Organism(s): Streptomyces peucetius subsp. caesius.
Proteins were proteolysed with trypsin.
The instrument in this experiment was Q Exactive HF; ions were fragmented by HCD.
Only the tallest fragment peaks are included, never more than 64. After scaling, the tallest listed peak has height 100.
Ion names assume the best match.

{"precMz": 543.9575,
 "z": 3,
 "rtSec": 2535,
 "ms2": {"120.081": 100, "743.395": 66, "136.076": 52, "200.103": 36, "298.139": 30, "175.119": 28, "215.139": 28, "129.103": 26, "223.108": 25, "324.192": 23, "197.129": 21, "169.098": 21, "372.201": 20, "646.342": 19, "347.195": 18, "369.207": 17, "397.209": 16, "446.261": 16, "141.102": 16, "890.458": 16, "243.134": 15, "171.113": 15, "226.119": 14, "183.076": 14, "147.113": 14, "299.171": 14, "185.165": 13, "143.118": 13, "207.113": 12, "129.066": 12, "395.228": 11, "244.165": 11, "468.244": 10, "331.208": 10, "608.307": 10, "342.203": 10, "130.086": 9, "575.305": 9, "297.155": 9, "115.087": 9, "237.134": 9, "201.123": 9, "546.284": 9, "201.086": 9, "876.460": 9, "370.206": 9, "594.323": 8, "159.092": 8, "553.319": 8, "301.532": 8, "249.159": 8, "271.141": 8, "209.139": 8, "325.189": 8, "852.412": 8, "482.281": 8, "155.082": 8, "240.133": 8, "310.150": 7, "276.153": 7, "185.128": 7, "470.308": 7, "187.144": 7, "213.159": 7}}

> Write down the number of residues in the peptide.
Residue count: 15.

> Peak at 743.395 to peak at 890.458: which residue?
The residue matching the gap of 147.063 is phenylalanine (F), residue mass 147.068.

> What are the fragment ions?
y1 +K at 147.113; y2 +E at 276.153; y3 +A at 347.195; y4 +V at 446.261; y5 +E at 575.305; y6 +A at 646.342; y7 +P at 743.395; y7^2+ at 372.201; y8 +F at 890.458; b2 +EI at 243.134; b3 +V at 342.203; y1-H2O at 129.103; y1-NH3 at 130.086; b3-H2O at 324.192; b4-H2O at 395.228; b6-H2O at 594.323; a2 at 215.139; int(AQA) at 271.141; int(PAE) at 298.139; int(VAQ) at 299.171; int(PAEV) at 397.209; int(PAEVA) at 468.244; imm F at 120.081

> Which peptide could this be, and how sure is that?
* EIVAQAQFPAEVAEK: confident, 99%